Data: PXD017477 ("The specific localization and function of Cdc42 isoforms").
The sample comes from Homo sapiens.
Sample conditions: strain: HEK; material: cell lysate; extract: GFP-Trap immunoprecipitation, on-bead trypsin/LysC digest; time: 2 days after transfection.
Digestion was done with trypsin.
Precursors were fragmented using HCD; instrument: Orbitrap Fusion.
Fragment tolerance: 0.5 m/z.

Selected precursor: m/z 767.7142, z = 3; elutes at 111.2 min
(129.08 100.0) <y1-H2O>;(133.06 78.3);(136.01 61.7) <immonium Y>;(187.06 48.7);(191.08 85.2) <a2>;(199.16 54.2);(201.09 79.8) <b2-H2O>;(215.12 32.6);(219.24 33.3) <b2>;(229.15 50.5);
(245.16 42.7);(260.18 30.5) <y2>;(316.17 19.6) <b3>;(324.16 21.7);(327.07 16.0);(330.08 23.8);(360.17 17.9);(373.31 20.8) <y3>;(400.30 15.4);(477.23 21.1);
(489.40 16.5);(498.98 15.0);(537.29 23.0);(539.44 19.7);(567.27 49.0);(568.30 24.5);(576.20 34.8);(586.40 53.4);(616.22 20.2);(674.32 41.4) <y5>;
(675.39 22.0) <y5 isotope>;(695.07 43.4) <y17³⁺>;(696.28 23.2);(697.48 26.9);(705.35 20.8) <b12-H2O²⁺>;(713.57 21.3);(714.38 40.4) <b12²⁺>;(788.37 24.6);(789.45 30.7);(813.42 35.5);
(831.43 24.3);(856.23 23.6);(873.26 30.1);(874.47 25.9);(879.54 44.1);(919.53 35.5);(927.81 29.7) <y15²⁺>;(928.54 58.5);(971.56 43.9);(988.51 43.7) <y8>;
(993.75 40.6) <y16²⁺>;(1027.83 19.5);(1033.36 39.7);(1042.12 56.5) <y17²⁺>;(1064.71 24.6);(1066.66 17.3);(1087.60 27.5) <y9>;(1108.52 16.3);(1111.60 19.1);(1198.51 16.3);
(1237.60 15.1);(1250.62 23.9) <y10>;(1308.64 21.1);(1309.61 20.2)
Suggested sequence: AFPMTMDEKYVNSIWDLLK, 0.99
PTMs: none; Precursor mass error: -0.6 ppm; Share of listed intensity explained: 38%; Bonds covered: 10 of 18; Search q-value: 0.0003; Protein match: Cullin-3 (CUL3, Q13618); Residues whose order the peaks leave open: A1-F2, T5-K9, S13-I14, W15-D16, L18-K19